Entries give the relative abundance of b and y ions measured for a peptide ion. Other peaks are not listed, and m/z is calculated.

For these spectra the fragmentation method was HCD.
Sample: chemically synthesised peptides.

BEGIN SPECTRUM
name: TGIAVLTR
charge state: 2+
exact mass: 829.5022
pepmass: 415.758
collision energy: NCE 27
mz;Rel. Int.;label
159.076;12;b2+
175.119;4;y1+
272.160;16;b3+
276.167;5;y2+
336.724;3;y6++
343.198;7;b4+
389.251;19;y3+
442.266;1;b5+
488.319;36;y4+
559.356;100;y5+
672.440;12;y6+
729.462;11;y7+
END SPECTRUM

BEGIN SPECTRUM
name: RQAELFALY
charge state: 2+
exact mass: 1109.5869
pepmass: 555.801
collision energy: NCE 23
mz;Rel. Int.;label
182.081;38;y1+
295.165;29;y2+
366.202;4;y3+
373.203;8;b6++
408.722;64;b7++
465.264;27;b8++
485.247;2;b4+
513.271;2;y4+
598.331;6;b5+
745.399;16;b6+
816.436;100;b7+
929.520;44;b8+
END SPECTRUM

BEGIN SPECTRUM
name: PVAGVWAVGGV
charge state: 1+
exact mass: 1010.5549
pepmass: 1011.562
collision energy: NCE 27
mz;Rel. Int.;label
197.128;7;b2+
232.129;2;y3+
268.166;11;b3+
325.187;25;b4+
331.198;8;y4+
402.235;3;y5+
424.255;61;b5+
588.314;25;y6+
610.335;47;b6+
681.372;100;b7+
687.382;2;y7+
744.404;2;y8+
780.440;65;b8+
815.441;3;y9+
837.462;15;b9+
894.483;7;b10+
END SPECTRUM

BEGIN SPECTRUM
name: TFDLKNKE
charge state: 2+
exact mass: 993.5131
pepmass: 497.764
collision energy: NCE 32
mz;Rel. Int.;label
148.060;27;y1+
249.123;37;b2+
276.155;10;y2+
316.192;5;y5++
364.150;39;b3+
373.706;17;y6++
390.198;29;y3+
424.237;5;b7++
447.240;32;y7++
518.293;37;y4+
631.377;32;y5+
719.372;5;b6+
746.404;100;y6+
893.473;10;y7+
END SPECTRUM

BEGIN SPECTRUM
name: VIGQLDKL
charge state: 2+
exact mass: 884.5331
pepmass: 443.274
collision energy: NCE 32
mz;Rel. Int.;label
132.102;10;y1+
213.160;23;b2+
260.197;36;y2+
270.181;2;b3+
375.224;25;y3+
488.308;17;y4+
511.324;2;b5+
616.366;2;y5+
673.388;100;y6+
786.472;27;y7+
END SPECTRUM

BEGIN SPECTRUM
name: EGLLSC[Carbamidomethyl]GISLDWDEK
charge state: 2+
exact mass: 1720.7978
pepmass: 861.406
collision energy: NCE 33
mz;Rel. Int.;label
147.113;11;y1+
187.071;68;b2+
276.155;30;y2+
300.155;96;b3+
391.182;33;y3+
413.239;7;b4+
500.271;4;b5+
577.262;70;y4+
611.774;4;y10++
655.290;1;y11++
660.302;2;b6+
692.289;54;y5+
717.324;4;b7+
805.373;23;y6+
830.408;2;b8+
892.405;100;y7+
1005.489;15;y8+
1062.510;57;y9+
1222.541;39;y10+
1309.573;78;y11+
1422.657;14;y12+
END SPECTRUM

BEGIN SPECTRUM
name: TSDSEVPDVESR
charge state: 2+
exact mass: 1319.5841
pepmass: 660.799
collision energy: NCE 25
mz;Rel. Int.;label
189.087;6;b2+
262.151;2;y2+
304.114;5;b3+
391.146;4;b4+
391.194;2;y3+
490.262;4;y4+
520.189;12;b5+
605.289;2;y5+
619.257;18;b6+
702.342;100;y6+
801.410;21;y7+
930.453;7;y8+
1017.485;9;y9+
1132.512;11;y10+
END SPECTRUM

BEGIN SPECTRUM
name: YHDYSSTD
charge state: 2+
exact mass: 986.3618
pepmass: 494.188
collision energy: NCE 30
mz;Rel. Int.;label
134.045;100;y1+
235.092;71;y2+
301.130;66;b2+
322.124;6;y3+
416.156;57;b3+
579.220;30;b4+
666.252;40;b5+
753.284;19;b6+
854.332;10;b7+
END SPECTRUM

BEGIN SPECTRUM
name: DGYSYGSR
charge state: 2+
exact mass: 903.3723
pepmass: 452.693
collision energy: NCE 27
mz;Rel. Int.;label
173.056;5;b2+
175.119;3;y1+
262.151;2;y2+
319.172;25;y3+
336.119;8;b3+
366.669;4;y6++
423.151;3;b4+
482.236;35;y4+
569.268;100;y5+
732.331;11;y6+
789.353;2;y7+
END SPECTRUM

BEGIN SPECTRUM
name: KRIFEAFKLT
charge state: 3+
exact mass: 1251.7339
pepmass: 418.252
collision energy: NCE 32
mz;Rel. Int.;label
120.066;86;y1+
199.647;9;b3++
233.150;27;y2+
254.660;9;y4++
273.182;5;b4++
285.203;23;b2+
290.179;9;y5++
337.703;18;b5++
361.245;68;y3+
373.221;36;b6++
398.287;9;b3+
446.756;9;b7++
508.313;68;y4+
510.803;23;b8++
545.356;23;b4+
562.827;9;y9++
567.345;27;b9++
579.350;50;y5+
674.398;45;b5+
708.393;18;y6+
745.436;55;b6+
892.504;100;b7+
1020.599;9;b8+
END SPECTRUM

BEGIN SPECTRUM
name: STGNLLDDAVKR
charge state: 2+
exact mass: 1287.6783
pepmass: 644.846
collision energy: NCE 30
mz;Rel. Int.;label
175.119;31;y1+
189.087;24;b2+
303.214;13;y2+
360.151;20;b4+
402.282;3;y3+
408.732;4;y7++
465.274;5;y8++
473.235;22;b5+
473.319;24;y4+
522.296;14;y9++
550.807;28;y10++
588.346;32;y5+
601.330;11;y11++
703.373;92;y6+
816.457;100;y7+
929.541;30;y8+
1043.584;5;y9+
1100.606;21;y10+
END SPECTRUM

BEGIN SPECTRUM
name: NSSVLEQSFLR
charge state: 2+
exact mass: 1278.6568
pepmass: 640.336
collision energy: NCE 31
mz;Rel. Int.;label
175.119;9;y1+
202.082;30;b2+
288.203;4;y2+
289.114;11;b3+
388.183;3;b4+
435.271;5;y3+
446.748;2;y7++
501.267;1;b5+
522.303;15;y4+
650.362;29;y5+
779.405;56;y6+
892.489;100;y7+
991.557;37;y8+
1078.589;32;y9+
1165.621;2;y10+
END SPECTRUM